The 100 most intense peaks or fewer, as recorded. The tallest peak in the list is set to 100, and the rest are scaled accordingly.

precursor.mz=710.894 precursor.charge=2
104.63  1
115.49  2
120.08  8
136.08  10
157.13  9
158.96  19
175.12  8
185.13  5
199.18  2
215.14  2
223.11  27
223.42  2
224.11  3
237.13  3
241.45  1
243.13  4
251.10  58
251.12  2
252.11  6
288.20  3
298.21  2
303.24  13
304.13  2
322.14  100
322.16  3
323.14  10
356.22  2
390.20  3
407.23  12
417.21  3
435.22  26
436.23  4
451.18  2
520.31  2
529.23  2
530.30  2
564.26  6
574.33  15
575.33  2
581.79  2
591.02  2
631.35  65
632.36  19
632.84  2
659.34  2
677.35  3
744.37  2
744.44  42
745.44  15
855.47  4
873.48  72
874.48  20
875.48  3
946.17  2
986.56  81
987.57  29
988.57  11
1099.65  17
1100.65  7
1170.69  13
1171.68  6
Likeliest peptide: SYAIIEIGGTQIR
Confidence: 0.99
Mods: none | Matched intensity: 89% | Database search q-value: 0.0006 | Measured neutral mass: 1419.773 Da
Assignments:
136.08 Imm-Y
157.13 int(AI-CO)
175.12 y1
185.13 int(AI)
215.14 int(IE-CO)
223.11 a2
224.11 a2 isotope
243.13 int(IE)
251.10 b2
252.11 b2 isotope
288.20 y2
298.21 int(AII)
304.13 b3-H2O
322.14 b3
323.14 b3 isotope
356.22 int(IIE)
407.23 a4
417.21 b4-H2O
435.22 b4
436.23 b4 isotope
530.30 b5-H2O
574.33 y5
575.33 y5 isotope
631.35 y6
632.36 y6 isotope
659.34 b6-H2O
677.35 b6
744.44 y7
745.44 y7 isotope
855.47 y8-H2O
873.48 y8
874.48 y8 isotope
875.48 y8 2nd isotope
986.56 y9
987.57 y9 isotope
988.57 y9 2nd isotope
1099.65 y10
1100.65 y10 isotope
1170.69 y11

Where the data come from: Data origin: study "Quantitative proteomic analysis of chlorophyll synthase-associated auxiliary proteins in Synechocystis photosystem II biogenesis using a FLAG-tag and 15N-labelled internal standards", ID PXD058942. The biological source of the sample is Synechocystis sp. PCC 6803. Thylakoid membranes solubilized with dodecyl-maltoside and glycol-diosgenin; anti-FLAG immunoaffinity purification of FLAG-ChlG; eluate spiked with 15N-labelled concatenated peptide standard; Lys-C/trypsin digestion; LC-MS/MS on Q Exactive HF. The enzyme used for digestion was trypsin. The instrument used was Q Exactive HF.